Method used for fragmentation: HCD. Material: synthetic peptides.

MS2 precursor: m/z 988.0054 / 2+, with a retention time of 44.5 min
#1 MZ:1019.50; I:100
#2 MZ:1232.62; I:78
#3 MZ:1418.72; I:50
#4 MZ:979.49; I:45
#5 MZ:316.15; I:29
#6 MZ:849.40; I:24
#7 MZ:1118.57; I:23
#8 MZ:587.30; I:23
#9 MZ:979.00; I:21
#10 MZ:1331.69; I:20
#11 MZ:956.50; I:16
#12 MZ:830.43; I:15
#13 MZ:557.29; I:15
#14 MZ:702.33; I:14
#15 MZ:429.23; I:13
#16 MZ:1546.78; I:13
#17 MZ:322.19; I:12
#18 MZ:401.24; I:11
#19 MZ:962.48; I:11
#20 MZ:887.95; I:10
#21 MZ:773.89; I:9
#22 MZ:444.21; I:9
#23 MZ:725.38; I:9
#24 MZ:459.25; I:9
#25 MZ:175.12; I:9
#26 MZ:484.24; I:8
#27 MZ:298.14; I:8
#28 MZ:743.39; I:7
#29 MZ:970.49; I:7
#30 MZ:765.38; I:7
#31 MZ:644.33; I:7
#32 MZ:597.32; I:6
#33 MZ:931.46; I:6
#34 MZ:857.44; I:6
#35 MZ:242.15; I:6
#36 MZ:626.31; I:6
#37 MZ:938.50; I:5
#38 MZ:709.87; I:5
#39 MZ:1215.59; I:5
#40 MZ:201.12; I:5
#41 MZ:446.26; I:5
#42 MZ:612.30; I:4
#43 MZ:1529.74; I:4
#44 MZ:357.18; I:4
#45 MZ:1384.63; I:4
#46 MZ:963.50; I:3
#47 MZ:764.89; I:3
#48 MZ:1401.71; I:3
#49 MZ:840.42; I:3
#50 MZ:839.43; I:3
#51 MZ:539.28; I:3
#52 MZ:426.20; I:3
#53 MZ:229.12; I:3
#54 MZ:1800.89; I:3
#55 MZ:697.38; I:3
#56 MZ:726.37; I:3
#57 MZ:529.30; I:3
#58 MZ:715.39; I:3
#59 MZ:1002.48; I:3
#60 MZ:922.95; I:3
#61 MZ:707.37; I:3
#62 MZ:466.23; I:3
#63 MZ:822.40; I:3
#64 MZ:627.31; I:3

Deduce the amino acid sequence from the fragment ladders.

With a charge of 2+, the precursor at m/z 988.0054 amounts to 1973.996 Da as a neutral molecule.

Beginning at water plus a proton (19.018), read the y ions from the C-terminus:
y1 175.12: +156.10 = R
y2 322.19: +147.07 = F
y3 459.25: +137.06 = H
y4 587.30: +128.05 = Q
y5 702.33: +115.03 = D
y6 849.40: +147.07 = F
y7 962.48: +113.08 = L/I
y8 1019.50: +57.02 = G
y9 1118.57: +99.07 = V
y10 1232.62: +114.05 = N
y11 1331.69: +99.07 = V
y12 1418.72: +87.03 = S
y13 1546.78: +128.06 = Q
MH+ minus the last y ion: 428.22 = a gap, left open

Here is the b series, read from the N-terminus and starting from a proton (1.007):
b2 201.12: +200.11 = a gap consistent with L/I + S, or T + V
b3 316.15: +115.03 = D
b4 429.23: +113.08 = L/I
b5 557.29: +128.06 = Q
b6 644.33: +87.04 = S
b7 743.39: +99.06 = V
b8 857.44: +114.05 = N
b9 956.50: +99.06 = V
b? 1800.89: +844.39 = a gap, left open
Mass difference, last b ion to MH+ minus H2O: 156.10 = R

Sequence with mass gaps: {200.11}DLQSVNVGLFDQHFR. Any L could be I.

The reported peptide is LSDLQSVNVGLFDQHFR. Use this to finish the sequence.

200.11 = LS (calculated 200.116)
Calculated mass 1973.996 Da; observed 1973.996 Da.

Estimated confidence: high
Annotation:
y8 1019.50
y10 1232.62
y12 1418.72
prec-NH3 2+ 979.49
b3 316.15
y6 849.40
y9 1118.57
y4 587.30
prec-H2O 2+ 979.00
y11 1331.69
b9 956.50
y14 2+ 830.43
b5 557.29
y5 702.33
b4 429.23
y13 1546.78
y2 322.19
a4 401.24
y7 962.48
y15 2+ 887.95
y13 2+ 773.89
internal SDLQ 444.21
b7-H2O 725.38
y3 459.25
y1 175.12
b3-H2O 298.14
b7 743.39
y13-NH3 2+ 765.38
b6 644.33
y16 2+ 931.46
b8 857.44
internal LQ 242.15
b6-H2O 626.31
b9-H2O 938.50
y12 2+ 709.87
y10-NH3 1215.59
b2 201.12
y13-NH3 1529.74
internal DLQ 357.18
y13-H2O 2+ 764.89
b8-NH3 840.42
b8-H2O 839.43
b5-H2O 539.28
internal DL 229.12
b16 1800.89
b7-NH3 726.37
a5 529.30
a7 715.39
y8-NH3 1002.48
y16-NH3 2+ 922.95